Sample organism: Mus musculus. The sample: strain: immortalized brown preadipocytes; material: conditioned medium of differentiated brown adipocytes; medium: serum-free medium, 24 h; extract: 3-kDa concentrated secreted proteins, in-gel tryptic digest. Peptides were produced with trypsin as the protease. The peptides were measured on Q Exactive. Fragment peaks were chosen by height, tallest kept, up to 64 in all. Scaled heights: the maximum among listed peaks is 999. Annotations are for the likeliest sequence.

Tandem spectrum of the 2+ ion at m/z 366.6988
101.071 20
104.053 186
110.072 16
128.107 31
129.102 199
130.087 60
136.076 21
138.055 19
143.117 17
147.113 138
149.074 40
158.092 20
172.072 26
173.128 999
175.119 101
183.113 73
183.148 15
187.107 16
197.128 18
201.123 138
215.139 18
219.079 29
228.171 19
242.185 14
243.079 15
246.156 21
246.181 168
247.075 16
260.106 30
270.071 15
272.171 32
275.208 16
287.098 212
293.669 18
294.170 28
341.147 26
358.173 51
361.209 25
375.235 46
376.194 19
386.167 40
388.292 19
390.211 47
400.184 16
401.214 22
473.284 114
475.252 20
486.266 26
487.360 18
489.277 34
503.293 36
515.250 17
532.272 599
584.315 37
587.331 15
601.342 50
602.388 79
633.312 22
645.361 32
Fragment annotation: {"147.113": "y1", "246.181": "y2", "361.209": "y3", "475.252": "y4", "532.272": "y5", "645.361": "y6", "201.123": "b2", "129.102": "y1-H2O", "130.087": "y1-NH3", "228.171": "y2-H2O", "515.250": "y5-NH3", "183.113": "b2-H2O", "173.128": "a2", "172.072": "int GN", "287.098": "int GND", "386.167": "int GNDV", "400.184": "int LGND"}
Likeliest peptide: SLGNDVK (prob. 0.99)
Precursor error: +2.3 ppm
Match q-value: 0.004
Residues the ladder does not order: none